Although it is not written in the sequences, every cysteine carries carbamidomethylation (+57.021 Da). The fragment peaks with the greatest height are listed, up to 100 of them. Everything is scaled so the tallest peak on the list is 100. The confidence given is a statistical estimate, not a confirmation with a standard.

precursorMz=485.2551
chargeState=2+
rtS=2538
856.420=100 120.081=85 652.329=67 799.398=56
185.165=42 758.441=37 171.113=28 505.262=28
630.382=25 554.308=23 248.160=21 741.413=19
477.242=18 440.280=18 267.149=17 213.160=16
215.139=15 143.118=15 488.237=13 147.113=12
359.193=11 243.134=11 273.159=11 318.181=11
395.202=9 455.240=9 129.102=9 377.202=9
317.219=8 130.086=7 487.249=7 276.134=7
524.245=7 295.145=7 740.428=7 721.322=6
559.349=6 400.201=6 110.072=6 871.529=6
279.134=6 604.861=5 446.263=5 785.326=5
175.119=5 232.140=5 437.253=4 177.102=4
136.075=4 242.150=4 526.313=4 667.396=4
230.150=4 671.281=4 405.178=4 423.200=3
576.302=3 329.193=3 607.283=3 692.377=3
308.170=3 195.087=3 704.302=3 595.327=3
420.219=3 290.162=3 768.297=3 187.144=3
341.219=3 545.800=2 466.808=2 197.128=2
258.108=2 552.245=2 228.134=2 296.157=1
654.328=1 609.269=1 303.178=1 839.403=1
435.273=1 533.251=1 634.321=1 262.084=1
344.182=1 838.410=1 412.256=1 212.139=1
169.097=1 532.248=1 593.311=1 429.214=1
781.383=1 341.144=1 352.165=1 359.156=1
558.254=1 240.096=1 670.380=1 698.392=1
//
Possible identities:
#1 LGFFQETK 99%
Formula: C46H68N10O13
Theoretical neutral mass: 968.4967 Da
Share of listed intensity explained: 56%
Backbone bonds with an ion: 7 of 7
Observed mass: 968.496 Da
Order not shown by the fragments: none
What each peak is: 120.081 = immonium F, 129.102 = y1-H2O, 130.086 = y1-NH3, 143.118 = a2, 147.113 = y1, 171.113 = b2, 230.150 = y2-H2O, 240.096 = int QE-H2O, 248.160 = y2, 258.108 = int QE, 267.149 = int FF-CO, 276.134 = int FQ, 295.145 = int FF, 318.181 = b3, 341.144 = int QET-H2O, 352.165 = int GFF, 359.156 = int QET, 359.193 = y3-H2O, 377.202 = y3, 400.201 = y6++, 405.178 = int FQE, 423.200 = int FFQ, 487.249 = y4-H2O, 488.237 = y4-NH3, 505.262 = y4, 552.245 = int FFQE, 593.311 = b5, 634.321 = y5-H2O, 652.329 = y5, 781.383 = y6-H2O, 799.398 = y6, 838.410 = y7-H2O, 856.420 = y7

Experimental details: The biological material was derived from Homo sapiens. Frag. method: HCD.